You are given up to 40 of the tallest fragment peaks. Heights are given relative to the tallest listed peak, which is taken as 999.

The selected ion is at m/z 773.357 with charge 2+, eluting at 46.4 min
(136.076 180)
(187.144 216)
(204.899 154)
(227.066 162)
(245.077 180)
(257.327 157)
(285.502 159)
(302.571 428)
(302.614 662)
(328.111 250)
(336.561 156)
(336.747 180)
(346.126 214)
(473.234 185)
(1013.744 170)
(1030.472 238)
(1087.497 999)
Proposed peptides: {"EDTIGGLGQDSYYK": "probable"}
Modified residues: none
Molecular formula: C67H100N16O26
Calculated mass: 1544.6995 Da
Share of listed intensity explained: 51%
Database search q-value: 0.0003
Interpreted peaks: 136.076 imm. Y, 227.066 b2-H2O, 245.077 b2, 328.111 b3-H2O, 346.126 b3, 473.234 y3, 1030.472 y9, 1087.497 y10

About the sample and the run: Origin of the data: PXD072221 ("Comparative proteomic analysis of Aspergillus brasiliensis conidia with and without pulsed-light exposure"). Sampled organism(s): Aspergillus brasiliensis CBS 101740. Enzyme used for proteolysis: trypsin. Instrument: Q Exactive HF.